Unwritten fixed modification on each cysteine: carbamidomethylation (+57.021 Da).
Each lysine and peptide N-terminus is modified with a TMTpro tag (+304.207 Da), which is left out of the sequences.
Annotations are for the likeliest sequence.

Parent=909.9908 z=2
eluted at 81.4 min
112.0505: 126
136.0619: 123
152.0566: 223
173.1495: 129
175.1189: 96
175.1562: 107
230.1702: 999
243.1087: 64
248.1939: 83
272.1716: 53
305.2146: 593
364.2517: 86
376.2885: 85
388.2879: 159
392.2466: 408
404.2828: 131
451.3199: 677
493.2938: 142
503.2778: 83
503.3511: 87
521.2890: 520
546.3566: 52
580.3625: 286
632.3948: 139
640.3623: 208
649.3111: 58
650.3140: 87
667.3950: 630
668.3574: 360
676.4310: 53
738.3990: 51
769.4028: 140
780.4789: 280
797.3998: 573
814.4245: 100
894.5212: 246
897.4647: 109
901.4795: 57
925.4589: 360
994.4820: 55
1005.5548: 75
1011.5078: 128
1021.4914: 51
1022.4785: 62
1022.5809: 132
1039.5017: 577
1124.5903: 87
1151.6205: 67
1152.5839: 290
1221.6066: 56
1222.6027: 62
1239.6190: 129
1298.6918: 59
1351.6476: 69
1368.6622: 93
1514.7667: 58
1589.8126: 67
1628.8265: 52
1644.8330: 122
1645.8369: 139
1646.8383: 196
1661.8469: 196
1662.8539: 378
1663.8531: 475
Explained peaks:
y1+ +K: 451.3199
y2+ +E: 580.3625
y3+ +S: 667.3950
y4+ +L: 780.4789
y5+ +N: 894.5212
y6+ +Q: 1022.5809
y7+ +E: 1151.6205
y8+ +F: 1298.6918
b1+ +S: 392.2466
b2+ +E: 521.2890
b3+ +F: 668.3574
b4+ +E: 797.3998
b5+ +Q: 925.4589
b6+ +N: 1039.5017
b7+ +L: 1152.5839
b8+ +S: 1239.6190
b9+ +E: 1368.6622
y6-NH3+: 1005.5548
b2-H2O+: 503.2778
b6-H2O+: 1021.4914
b6-NH3+: 1022.4785
b8-H2O+: 1221.6066
a1+: 364.2517
a2+: 493.2938
a3+: 640.3623
a4+: 769.4028
a5+: 897.4647
a6+: 1011.5078
a7+: 1124.5903
p-NH3++: 901.4795
internal QN: 243.1087
cleaved tag: 305.2146
b8-H2O+ isotope: 1222.6027
Best hit: SEFEQNLSEK
Probability: 99%
PTMs: only the fixed ones
Elemental formula: C67[13C]14H129N15[15N]4O27
Precursor error: +0.8 ppm
Intensity explained: 62%
Species: Homo sapiens
Precursor neutral mass: 1817.967 Da

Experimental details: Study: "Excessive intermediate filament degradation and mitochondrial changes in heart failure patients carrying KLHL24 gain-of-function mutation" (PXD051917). Species of origin: Homo sapiens. The peptides result from digestion with trypsin. Setup: Orbitrap Exploris 480, HCD.